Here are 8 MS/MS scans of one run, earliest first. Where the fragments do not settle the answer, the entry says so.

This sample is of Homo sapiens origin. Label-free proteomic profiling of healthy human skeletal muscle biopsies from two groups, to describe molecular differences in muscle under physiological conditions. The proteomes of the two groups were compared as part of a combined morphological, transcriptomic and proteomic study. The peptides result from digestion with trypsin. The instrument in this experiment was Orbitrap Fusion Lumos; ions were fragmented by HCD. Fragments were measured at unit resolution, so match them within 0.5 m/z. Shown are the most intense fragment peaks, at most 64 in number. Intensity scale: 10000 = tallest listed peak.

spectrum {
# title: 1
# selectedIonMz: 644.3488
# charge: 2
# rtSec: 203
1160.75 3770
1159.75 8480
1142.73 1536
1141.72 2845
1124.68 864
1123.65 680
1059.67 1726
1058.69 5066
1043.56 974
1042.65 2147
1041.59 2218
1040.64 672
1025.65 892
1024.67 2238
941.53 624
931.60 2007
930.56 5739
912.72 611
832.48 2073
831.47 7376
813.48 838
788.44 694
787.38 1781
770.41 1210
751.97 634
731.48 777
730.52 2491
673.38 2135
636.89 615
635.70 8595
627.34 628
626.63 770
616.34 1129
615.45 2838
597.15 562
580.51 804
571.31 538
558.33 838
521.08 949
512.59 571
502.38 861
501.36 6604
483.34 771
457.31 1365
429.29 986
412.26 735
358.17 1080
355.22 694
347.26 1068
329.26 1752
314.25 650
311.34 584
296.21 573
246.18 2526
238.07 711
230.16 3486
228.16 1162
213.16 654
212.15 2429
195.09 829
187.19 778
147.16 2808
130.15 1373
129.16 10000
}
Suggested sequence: KTQVTN(+0.98)NPGTVK (confidence 90%) / KTQVTNN(+0.98)PGTVK (confidence 10%)
PTMs: deamidation on N6
Precursor error: +0.0 ppm
Share of listed intensity explained: 87%
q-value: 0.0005
Precursor neutral mass: 1286.683 Da
Annotation, taking the likeliest candidate:
* 129.16 = y1-H2O
* 147.16 = y1
* 212.15 = b2-H2O
* 228.16 = y2-H2O
* 230.16 = b2
* 246.18 = y2
* 329.26 = y3-H2O
* 347.26 = y3
* 358.17 = b3
* 429.29 = a4
* 457.31 = b4
* 483.34 = y5-H2O
* 501.36 = y5
* 502.38 = y5 M+1
* 558.33 = b5
* 580.51 = y11++
* 615.45 = y6
* 616.34 = y6 M+1
* 635.70 = precursor-H2O++
* 673.38 = b6
* 730.52 = y7
* 731.48 = y7 M+1
* 770.41 = b7-NH3
* 787.38 = b7
* 788.44 = b7 M+1
* 813.48 = y8-H2O
* 831.47 = y8
* 832.48 = y8 M+1
* 912.72 = y9-H2O
* 930.56 = y9
* 931.60 = y9 M+1
* 941.53 = b9
* 1024.67 = b10-H2O
* 1025.65 = b10-H2O M+1
* 1040.64 = y10-H2O
* 1041.59 = y10-NH3
* 1058.69 = y10
* 1059.67 = y10 M+1
* 1123.65 = b11-H2O
* 1124.68 = b11-NH3
* 1141.72 = b11
* 1142.73 = b11 M+1
* 1159.75 = y11
* 1160.75 = y11 M+1

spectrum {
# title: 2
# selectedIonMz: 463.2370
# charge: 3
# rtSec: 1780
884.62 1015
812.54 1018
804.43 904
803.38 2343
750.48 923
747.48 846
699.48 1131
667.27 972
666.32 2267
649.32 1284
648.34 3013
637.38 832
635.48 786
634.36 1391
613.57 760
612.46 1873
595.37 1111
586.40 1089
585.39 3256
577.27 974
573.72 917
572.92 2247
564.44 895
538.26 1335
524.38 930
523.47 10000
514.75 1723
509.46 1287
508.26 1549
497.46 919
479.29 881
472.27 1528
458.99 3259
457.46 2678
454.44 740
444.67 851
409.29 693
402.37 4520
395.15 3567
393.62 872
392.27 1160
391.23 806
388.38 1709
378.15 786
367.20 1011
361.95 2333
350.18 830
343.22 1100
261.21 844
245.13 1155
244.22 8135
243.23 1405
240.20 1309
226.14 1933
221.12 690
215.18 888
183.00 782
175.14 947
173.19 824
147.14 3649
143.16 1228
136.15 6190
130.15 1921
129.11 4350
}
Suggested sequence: (+27.99)-NDHISAHLEVPK (confidence 85%) / anything else (confidence 15%)
PTMs: formylation on the N-terminus
Precursor error: -0.0 ppm
Share of listed intensity explained: 65%
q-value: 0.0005
Precursor neutral mass: 1386.689 Da
Annotation:
* 129.11 = y1-H2O
* 143.16 = b1
* 147.14 = y1
* 226.14 = y2-H2O
* 244.22 = y2
* 343.22 = y3
* 361.95 = y6++
* 367.20 = a3
* 378.15 = b3-NH3
* 395.15 = b3
* 402.37 = b7++
* 454.44 = y4-H2O
* 457.46 = precursor-H2O+++
* 458.99 = b8++
* 472.27 = y4
* 497.46 = y9++
* 508.26 = b4
* 523.47 = b9++
* 572.92 = b10++
* 577.27 = b5-H2O
* 585.39 = y5
* 586.40 = y5 M+1
* 595.37 = b5
* 612.46 = b11-H2O++
* 648.34 = b6-H2O
* 649.32 = b6-H2O M+1
* 666.32 = b6
* 667.27 = b6 M+1
* 803.38 = b7
* 804.43 = b7 M+1

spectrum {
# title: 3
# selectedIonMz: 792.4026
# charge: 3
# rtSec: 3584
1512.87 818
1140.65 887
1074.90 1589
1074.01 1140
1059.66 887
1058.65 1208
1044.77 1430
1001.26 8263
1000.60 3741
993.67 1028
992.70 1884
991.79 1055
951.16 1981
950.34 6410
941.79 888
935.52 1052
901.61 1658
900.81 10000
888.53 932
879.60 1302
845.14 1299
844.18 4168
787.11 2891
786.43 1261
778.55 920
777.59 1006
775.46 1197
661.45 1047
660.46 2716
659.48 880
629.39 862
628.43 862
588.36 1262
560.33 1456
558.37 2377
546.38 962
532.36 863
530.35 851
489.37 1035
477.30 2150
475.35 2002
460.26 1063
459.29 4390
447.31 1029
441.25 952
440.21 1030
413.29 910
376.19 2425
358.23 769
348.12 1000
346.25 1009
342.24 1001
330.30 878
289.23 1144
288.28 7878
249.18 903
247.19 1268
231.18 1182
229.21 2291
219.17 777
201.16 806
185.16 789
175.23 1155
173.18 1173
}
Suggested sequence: (+27.99)-EAFTVIDQNRDGIIDKEDLR (confidence 80%) / anything else (confidence 20%)
Precursor neutral mass: 2374.186 Da
Annotation:
* 175.23 = y1
* 201.16 = a2
* 229.21 = b2
* 288.28 = y2
* 358.23 = b3-H2O
* 376.19 = b3
* 459.29 = b4-H2O
* 460.26 = b4-H2O M+1
* 477.30 = b4
* 532.36 = y4
* 558.37 = b5-H2O
* 659.48 = b11++
* 660.46 = y5
* 661.45 = y5 M+1
* 775.46 = y6
* 777.59 = y13-H2O++
* 844.18 = y14++
* 888.53 = y7
* 900.81 = y15++
* 950.34 = y16++
* 991.79 = y17-H2O++
* 1000.60 = y17++
* 1044.77 = b18++
* 1058.65 = y9
* 1059.66 = y9 M+1
* 1074.01 = y18++

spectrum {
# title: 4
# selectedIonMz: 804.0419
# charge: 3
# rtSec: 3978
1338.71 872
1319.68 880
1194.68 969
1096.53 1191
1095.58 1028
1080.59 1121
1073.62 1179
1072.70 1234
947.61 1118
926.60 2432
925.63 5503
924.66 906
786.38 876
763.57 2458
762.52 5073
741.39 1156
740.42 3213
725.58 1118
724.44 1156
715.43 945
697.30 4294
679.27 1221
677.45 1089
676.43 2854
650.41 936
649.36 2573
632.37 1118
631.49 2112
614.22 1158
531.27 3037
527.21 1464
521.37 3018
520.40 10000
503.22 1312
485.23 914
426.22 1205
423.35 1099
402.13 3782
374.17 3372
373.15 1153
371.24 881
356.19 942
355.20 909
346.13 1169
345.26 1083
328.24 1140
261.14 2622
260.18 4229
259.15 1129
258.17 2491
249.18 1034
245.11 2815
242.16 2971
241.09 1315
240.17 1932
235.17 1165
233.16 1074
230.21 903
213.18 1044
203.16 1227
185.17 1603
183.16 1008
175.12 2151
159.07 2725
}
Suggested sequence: EQWTKYEEEN(+0.98)FYLEPYLK (confidence 60%) / EQWTKYEEENFYLEPYLK picked at isotope +1 (confidence 20%) / anything else (confidence 20%)
Precursor neutral mass: 2409.104 Da
Annotation, taking the likeliest candidate:
* 159.07 = imm. W
* 230.21 = a2
* 240.17 = b2-H2O
* 258.17 = b2
* 260.18 = y2
* 423.35 = y3
* 426.22 = b3-H2O
* 520.40 = y4
* 521.37 = y4 M+1
* 527.21 = b4-H2O
* 649.36 = y5
* 650.41 = y5 M+1
* 762.52 = y6
* 763.57 = y6 M+1
* 924.66 = y14-H2O++
* 925.63 = y7
* 926.60 = y7 M+1
* 1072.70 = y8
* 1338.71 = b10

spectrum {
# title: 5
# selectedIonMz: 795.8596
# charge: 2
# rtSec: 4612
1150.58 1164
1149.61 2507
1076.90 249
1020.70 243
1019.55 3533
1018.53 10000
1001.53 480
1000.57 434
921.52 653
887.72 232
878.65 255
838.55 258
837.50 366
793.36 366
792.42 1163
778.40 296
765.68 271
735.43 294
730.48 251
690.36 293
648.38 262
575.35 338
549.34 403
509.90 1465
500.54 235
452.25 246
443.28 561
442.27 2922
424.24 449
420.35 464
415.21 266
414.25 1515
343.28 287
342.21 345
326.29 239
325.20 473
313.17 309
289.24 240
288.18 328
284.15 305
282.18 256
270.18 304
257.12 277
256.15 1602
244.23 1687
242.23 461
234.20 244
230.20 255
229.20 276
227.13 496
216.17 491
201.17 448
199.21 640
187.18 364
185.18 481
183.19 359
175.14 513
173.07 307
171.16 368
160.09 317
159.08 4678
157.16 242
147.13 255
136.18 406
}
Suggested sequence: (+27.99)-GIGWMPEGSVEMNR (confidence 80%) / anything else (confidence 20%)
Precursor neutral mass: 1589.705 Da
Annotation:
* 157.16 = y1-H2O
* 159.08 = imm. W
* 171.16 = a2
* 175.14 = y1
* 199.21 = b2
* 256.15 = b3
* 289.24 = y2
* 414.25 = a4
* 420.35 = y3
* 424.24 = b4-H2O
* 442.27 = b4
* 443.28 = b4 M+1
* 509.90 = y9++
* 549.34 = y4
* 575.35 = y10++
* 648.38 = y5
* 735.43 = y6
* 792.42 = y7
* 793.36 = y7 M+1
* 921.52 = y8
* 1000.57 = y9-H2O
* 1001.53 = y9-NH3
* 1018.53 = y9
* 1019.55 = y9 M+1
* 1149.61 = y10
* 1150.58 = y10 M+1

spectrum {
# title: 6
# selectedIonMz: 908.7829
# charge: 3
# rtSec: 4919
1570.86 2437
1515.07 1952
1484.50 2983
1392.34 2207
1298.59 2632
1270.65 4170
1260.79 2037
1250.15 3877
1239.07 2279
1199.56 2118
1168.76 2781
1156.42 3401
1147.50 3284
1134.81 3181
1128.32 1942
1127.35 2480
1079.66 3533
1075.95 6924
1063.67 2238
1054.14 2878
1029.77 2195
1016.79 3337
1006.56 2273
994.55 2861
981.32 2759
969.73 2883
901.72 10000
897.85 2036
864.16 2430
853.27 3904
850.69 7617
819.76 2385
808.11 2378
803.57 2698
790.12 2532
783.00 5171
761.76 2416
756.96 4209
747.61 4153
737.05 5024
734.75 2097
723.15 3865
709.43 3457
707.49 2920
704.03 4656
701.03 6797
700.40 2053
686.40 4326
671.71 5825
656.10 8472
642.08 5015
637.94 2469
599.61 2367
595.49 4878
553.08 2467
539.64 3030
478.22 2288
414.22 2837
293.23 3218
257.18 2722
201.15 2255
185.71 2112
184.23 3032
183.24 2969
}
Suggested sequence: unassigned
Precursor neutral mass: 2723.327 Da

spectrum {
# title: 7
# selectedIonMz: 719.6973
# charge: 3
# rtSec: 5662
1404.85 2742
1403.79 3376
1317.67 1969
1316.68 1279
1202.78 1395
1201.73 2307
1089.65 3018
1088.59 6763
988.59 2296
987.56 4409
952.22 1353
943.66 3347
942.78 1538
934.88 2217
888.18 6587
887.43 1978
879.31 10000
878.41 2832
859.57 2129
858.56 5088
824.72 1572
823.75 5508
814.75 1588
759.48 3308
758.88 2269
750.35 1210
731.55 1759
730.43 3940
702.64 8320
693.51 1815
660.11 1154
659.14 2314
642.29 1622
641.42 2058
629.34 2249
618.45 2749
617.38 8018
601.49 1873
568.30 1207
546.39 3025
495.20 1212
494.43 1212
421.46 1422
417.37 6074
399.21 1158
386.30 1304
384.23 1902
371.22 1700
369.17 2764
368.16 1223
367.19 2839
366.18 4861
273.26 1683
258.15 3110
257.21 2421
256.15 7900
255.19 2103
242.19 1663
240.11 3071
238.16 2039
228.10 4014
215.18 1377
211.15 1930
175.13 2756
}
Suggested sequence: (+27.99)-NLQQEISDLTEQIAEGGKR (confidence 55%) / anything else (confidence 45%)
Precursor neutral mass: 2156.070 Da
Annotation:
* 175.13 = y1
* 228.10 = a2
* 238.16 = b2-H2O
* 256.15 = b2
* 366.18 = b3-H2O
* 384.23 = b3
* 399.21 = y4-H2O
* 417.37 = y4
* 494.43 = y9++
* 495.20 = b4-NH3
* 546.39 = y5
* 601.49 = y11++
* 617.38 = y6
* 618.45 = y6 M+1
* 641.42 = b5 or b11-H2O++
* 659.14 = y12++
* 693.51 = y13-H2O++
* 702.64 = y13++
* 730.43 = y7
* 731.55 = y7 M+1
* 758.88 = y14++
* 823.75 = y15++
* 858.56 = y8
* 859.57 = y8 M+1
* 887.43 = y16++
* 987.56 = y9
* 988.59 = y9 M+1
* 1088.59 = y10
* 1089.65 = y10 M+1
* 1201.73 = y11
* 1202.78 = y11 M+1
* 1316.68 = y12
* 1403.79 = y13
* 1404.85 = y13 M+1

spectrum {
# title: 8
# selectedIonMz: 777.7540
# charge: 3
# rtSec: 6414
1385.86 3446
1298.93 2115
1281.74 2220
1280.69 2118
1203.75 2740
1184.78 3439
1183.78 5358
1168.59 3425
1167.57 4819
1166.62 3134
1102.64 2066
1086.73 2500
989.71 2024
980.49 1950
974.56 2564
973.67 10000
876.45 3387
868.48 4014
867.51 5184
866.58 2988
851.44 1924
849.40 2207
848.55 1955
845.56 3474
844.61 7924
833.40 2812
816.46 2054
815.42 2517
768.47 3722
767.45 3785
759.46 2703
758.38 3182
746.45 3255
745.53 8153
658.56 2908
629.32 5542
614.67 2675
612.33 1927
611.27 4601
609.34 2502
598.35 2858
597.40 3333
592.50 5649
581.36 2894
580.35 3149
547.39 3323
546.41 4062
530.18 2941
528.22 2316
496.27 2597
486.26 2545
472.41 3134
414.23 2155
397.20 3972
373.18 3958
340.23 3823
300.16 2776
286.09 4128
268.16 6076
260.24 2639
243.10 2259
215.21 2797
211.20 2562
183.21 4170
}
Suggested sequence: (+27.99)-VSAQNTFGISDPLEVSSVVIIK (confidence 80%) / VS(+27.99)AQNTFGISDPLEVSSVVIIK (confidence 5%) / anything else (confidence 15%)
Precursor neutral mass: 2330.240 Da
Annotation, taking the likeliest candidate:
* 215.21 = b2
* 260.24 = y2
* 268.16 = b3-H2O
* 286.09 = b3
* 373.18 = y3
* 397.20 = b4-NH3
* 414.23 = b4
* 472.41 = y4
* 528.22 = b5
* 592.50 = y11++
* 629.32 = b6
* 658.56 = y6
* 745.53 = y7
* 746.45 = y7 M+1
* 758.38 = b7-H2O
* 815.42 = b8-H2O
* 833.40 = b8
* 844.61 = y8
* 845.56 = y8 M+1
* 973.67 = y9
* 974.56 = y9 M+1
* 1086.73 = y10
* 1102.64 = y21++
* 1183.78 = y11
* 1184.78 = y11 M+1
* 1281.74 = y12-NH3
* 1298.93 = y12
* 1385.86 = y13